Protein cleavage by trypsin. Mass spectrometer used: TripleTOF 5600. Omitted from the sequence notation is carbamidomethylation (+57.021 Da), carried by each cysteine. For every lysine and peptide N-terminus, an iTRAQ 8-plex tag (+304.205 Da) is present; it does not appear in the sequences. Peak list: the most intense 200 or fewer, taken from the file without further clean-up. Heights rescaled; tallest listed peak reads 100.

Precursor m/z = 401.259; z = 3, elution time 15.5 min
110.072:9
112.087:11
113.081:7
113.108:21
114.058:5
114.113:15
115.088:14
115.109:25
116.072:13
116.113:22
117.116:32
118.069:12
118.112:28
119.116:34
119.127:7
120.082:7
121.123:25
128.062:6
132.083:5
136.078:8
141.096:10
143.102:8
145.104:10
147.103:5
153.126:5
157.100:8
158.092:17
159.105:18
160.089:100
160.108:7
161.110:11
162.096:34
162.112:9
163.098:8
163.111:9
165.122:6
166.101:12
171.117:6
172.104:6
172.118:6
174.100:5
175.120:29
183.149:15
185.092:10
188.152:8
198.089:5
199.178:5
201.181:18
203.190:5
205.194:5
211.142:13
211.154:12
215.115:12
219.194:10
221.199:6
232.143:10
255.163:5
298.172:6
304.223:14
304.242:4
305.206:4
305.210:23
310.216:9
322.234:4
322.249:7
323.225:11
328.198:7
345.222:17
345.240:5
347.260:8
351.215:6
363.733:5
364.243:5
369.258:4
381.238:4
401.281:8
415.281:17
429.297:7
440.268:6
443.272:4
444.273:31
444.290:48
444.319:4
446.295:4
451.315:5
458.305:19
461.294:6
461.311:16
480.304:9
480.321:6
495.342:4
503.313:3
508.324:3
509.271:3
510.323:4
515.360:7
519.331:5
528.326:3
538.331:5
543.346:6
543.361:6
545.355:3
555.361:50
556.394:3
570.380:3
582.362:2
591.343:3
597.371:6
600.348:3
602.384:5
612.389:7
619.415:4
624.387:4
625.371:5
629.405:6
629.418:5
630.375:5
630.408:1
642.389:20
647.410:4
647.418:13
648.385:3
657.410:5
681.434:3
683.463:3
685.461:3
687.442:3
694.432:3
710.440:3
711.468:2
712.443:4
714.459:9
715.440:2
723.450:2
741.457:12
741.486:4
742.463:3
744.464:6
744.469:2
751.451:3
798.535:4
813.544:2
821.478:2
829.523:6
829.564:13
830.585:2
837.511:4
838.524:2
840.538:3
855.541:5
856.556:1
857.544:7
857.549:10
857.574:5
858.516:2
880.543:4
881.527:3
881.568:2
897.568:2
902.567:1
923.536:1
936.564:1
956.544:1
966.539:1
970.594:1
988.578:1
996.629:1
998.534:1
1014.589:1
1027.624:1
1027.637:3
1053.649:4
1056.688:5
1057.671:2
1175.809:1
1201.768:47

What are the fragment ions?
y1 +R 175.120
y2 +G 232.143
y3 +I 345.222
y4 +L 458.305
y5 +P 555.361
y6 +S 642.389
y7 +V 741.457
b1 +R 461.311
b3 +VS 647.418
b4 +P 744.464
b5 +L 857.549
b7 +IG 1027.637
y1-NH3 158.092
y2-NH3 215.115
y3-NH3 328.198
y5-NH3 538.331
y6-H2O 624.387
y6-NH3 625.371
y7-H2O 723.450
b2-NH3 543.361
b3-H2O 629.405
b3-NH3 630.375
b4-H2O^2 363.733
a3 619.415
p 1201.768
SPL internal 298.172
imm(R-NH3) 112.087
whole tag 305.210
tag reporter 113.108
tag reporter 114.113
tag reporter 115.109
tag reporter 116.113
tag reporter 117.116
tag reporter 118.112
tag reporter 119.116
tag reporter 121.123
b3-H2O iso1 630.408
y7 iso1 742.463

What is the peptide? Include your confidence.
RVSPLIGR (0.99)

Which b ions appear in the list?
b1, b3, b4, b5 and b7.